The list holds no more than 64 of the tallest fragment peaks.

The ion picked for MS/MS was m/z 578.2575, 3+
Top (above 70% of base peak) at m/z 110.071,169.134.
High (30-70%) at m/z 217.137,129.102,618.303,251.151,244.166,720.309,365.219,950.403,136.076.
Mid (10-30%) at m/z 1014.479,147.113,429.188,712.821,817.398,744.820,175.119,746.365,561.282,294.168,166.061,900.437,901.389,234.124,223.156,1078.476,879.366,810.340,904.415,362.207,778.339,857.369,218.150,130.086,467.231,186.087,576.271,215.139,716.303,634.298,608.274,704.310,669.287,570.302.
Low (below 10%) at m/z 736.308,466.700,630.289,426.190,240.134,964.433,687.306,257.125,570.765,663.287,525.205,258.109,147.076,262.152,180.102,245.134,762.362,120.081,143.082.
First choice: IMN[Deamidated]GTHNM[Oxidation]AQGPAMSR [99%]
PTMs: deamidation on N3 and oxidation on M8
Theoretical neutral mass: 1731.7491 Da
Matched intensity: 39%
Bonds covered: 12 of 15
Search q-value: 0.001
Residues whose order the peaks leave open: G4-T5, P12-M14
Fragment matches: 110.071 is immonium H | 175.119 is y1 | 217.137 is a2 | 245.134 is b2 | 257.125 is int AQG | 262.152 is y2 | 561.282 is y5 | 576.271 is y11-CH4SO²⁺ | 608.274 is y11²⁺ | 618.303 is y6 | 687.306 is y13²⁺ | 712.821 is y14-CH4SO²⁺ | 736.308 is b14²⁺ | 744.820 is y14²⁺ | 746.365 is y7 | 778.339 is y15-CH4SO²⁺ | 810.340 is y15²⁺ | 817.398 is y8 | 900.437 is y9-CH4SO | 964.433 is y9 | 1014.479 is y10-CH4SO | 1078.476 is y10

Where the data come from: Digestion: trypsin. Measured on Orbitrap Exploris 480 (HCD).